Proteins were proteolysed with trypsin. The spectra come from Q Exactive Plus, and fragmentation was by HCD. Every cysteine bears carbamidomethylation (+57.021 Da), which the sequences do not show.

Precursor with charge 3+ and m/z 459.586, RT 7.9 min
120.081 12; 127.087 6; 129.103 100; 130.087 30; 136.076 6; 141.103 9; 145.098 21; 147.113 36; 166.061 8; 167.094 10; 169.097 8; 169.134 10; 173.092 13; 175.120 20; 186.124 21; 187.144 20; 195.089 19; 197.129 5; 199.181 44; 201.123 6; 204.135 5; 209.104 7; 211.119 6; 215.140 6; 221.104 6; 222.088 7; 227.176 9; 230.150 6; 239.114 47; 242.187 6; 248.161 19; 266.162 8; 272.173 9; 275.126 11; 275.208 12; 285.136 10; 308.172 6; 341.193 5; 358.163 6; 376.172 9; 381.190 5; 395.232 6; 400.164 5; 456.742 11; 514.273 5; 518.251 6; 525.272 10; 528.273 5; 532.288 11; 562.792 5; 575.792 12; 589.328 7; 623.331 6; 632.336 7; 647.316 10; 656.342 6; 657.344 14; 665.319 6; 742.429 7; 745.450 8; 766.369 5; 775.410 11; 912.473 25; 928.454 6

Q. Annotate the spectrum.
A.
147.113,y1
248.161,y2
395.232,y3
532.288,y4
647.316,y5
775.410,y6
912.473,y7
456.742,y7²⁺
525.272,y8²⁺
575.792,y9²⁺
632.336,y10²⁺
227.176,b2
129.103,y1-H2O
130.087,y1-NH3
230.150,y2-H2O
514.273,y4-H2O
623.331,y10-H2O²⁺
199.181,a2
358.163,int. THH-H2O
376.172,int. THH
381.190,int. HKD
400.164,int. DHF
518.251,int. HHKD
120.081,Imm-F

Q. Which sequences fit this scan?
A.
#1 LLTHHKDHFTK, near certain